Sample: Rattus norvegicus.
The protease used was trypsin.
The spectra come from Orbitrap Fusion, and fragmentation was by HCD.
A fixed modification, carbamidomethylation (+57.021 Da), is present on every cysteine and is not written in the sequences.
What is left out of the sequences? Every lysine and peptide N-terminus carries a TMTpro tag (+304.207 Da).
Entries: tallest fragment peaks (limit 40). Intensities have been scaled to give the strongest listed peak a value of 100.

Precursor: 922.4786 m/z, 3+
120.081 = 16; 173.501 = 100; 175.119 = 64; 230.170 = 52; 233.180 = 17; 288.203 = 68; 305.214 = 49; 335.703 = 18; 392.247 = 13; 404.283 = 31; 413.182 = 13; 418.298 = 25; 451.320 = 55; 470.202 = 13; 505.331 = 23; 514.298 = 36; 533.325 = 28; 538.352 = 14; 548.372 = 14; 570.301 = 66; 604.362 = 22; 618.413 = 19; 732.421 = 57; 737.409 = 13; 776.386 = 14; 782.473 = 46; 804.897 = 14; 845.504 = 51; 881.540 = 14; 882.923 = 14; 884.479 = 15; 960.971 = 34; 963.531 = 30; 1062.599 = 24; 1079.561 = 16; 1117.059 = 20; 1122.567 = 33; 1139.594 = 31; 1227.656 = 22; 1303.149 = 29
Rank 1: VEAQIPSQGPWEPGWERPELR, very strong
Chemical formula: C119[13C]7H190N32[15N]2O36; Share of listed intensity explained: 55%; Bond coverage: 12 of 20; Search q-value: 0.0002; Precursor neutral mass: 2764.414 Da
Identified fragments: y2 at 288.203 | y9²⁺ at 570.301 | y1 at 175.119 | b4 at 732.421 | b5 at 845.504 | intact tag at 305.214 | y4 at 514.298 | y16²⁺ at 960.971 | y9-NH3 at 1122.567 | b1 at 404.283 | y9 at 1139.594 | b2 at 533.325 | a2 at 505.331 | b3 at 604.362 | y19²⁺ at 1117.059 | y5²⁺ at 335.703 | y13²⁺ at 804.897 | y12²⁺ at 776.386 | int PWE at 413.182 | int GPWE at 470.202